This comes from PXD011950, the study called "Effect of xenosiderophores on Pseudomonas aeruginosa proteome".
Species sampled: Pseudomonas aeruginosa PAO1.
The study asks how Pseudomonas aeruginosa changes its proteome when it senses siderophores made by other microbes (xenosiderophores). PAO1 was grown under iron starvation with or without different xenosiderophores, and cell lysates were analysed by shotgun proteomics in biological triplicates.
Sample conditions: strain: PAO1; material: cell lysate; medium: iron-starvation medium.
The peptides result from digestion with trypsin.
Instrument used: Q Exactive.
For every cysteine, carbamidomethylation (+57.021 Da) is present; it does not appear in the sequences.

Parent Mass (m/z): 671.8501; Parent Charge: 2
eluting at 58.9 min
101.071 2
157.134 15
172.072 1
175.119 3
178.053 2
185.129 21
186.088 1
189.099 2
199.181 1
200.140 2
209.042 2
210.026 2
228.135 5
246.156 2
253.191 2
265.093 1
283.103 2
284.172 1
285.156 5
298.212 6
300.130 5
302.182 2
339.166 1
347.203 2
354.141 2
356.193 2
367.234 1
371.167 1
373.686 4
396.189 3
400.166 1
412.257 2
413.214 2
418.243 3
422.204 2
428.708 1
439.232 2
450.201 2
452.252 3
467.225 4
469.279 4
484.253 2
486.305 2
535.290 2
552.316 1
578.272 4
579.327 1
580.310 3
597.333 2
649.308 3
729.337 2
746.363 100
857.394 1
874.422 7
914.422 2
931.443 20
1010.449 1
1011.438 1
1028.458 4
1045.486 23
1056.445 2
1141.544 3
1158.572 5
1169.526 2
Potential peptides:
1. ALLNGQPACATAR (prob. 0.99)
Mods: only the fixed ones
Chemical formula: C55H95N19O18S
Error: +2.5 ppm
Matched intensity: 84%
Bond coverage: 11 of 12
Protein: Pyochelin synthetase PchE (pchE, G3XCV2)
Protein positions: 542-554
Species: Pseudomonas aeruginosa
Stretches of unproven order: A1-L2
Peaks accounted for:
* 746.36 = y7
* 1045.49 = y10
* 185.13 = b2
* 931.44 = y9
* 157.13 = a2
* 874.42 = y8
* 298.21 = b3
* 285.16 = LNG internal
* 228.14 = LN internal
* 1158.57 = y11
* 300.13 = NGQ internal
* 469.28 = b5
* 578.27 = y5
* 1028.46 = y10-NH3
* 373.69 = y7++
* 580.31 = b6-NH3
* 649.31 = y6
* 175.12 = y1
* 1141.54 = y11-NH3
* 418.24 = y4
* 452.25 = b5-NH3
* 413.21 = LNGQ internal
* 412.26 = b4
* 347.20 = y3
* 729.34 = y7-NH3
* 101.07 = Imm-Q
* 914.42 = y9-NH3
* 200.14 = LN-CO internal
* 246.16 = y2
* 597.33 = b6
* 428.71 = y8-H2O++
* 172.07 = NG internal
* 857.39 = y8-NH3
* 400.17 = PACA internal
* 579.33 = b6-H2O
* 186.09 = GQ internal